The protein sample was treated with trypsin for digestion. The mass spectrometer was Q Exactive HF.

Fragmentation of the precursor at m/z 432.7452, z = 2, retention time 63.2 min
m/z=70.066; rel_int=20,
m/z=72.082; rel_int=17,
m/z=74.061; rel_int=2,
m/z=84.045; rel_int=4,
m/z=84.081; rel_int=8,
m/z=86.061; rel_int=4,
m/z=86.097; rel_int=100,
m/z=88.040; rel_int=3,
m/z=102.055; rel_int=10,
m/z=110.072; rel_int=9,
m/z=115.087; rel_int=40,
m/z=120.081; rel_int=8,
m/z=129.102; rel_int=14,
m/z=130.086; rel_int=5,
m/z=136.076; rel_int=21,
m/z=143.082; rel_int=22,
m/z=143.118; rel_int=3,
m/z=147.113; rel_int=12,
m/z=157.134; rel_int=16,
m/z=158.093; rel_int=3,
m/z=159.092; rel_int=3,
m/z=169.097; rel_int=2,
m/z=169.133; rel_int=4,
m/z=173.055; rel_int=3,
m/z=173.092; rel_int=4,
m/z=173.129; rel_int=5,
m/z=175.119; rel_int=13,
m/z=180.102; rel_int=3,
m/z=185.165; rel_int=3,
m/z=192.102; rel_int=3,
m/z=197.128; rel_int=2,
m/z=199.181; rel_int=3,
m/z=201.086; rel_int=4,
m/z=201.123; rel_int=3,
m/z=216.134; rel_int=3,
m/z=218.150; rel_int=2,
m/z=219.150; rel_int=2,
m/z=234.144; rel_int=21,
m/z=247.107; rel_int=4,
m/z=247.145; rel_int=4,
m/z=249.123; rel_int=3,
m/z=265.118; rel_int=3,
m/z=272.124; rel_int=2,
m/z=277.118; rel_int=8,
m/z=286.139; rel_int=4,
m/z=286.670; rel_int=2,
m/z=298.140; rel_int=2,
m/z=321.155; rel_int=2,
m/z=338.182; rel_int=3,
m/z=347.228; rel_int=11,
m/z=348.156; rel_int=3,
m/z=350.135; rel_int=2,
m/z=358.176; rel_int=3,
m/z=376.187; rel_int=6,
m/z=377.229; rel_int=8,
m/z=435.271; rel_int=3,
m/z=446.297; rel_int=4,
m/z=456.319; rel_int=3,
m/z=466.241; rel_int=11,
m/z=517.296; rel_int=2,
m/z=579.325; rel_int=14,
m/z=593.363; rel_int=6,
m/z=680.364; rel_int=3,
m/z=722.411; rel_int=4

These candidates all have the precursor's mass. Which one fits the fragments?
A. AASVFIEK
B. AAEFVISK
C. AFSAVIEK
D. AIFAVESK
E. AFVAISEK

Option B, AAEFVISK. Looking at matched b and y ions, we get 3 for A, 8 for B, 1 for C, 3 for D and 1 for E.

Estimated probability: 0.99
Assigned peaks: 72.082 is V immonium | 84.045 is E-H2O immonium | 84.081 is K-NH3 immonium | 86.097 is L/I immonium | 102.055 is E immonium | 115.087 is a_2+ | 120.081 is F immonium | 129.102 is y_1-H2O+ | 130.086 is y_1-NH3+ | 143.082 is b_2+ | 147.113 is y_1+ | 173.092 is int(AE-CO) | 173.129 is int(IS-CO) | 201.086 is int(AE) | 201.123 is int(IS) | 216.134 is y_2-H2O+ | 219.150 is int(FV-CO) | 234.144 is y_2+ | 247.145 is int(FV) | 249.123 is int(EF-CO) | 272.124 is b_3+ | 277.118 is int(EF) | 347.228 is y_3+ | 348.156 is int(AEF) | 358.176 is int(EFV-H2O) | 376.187 is int(EFV) | 446.297 is y_4+ | 593.363 is y_5+ | 722.411 is y_6+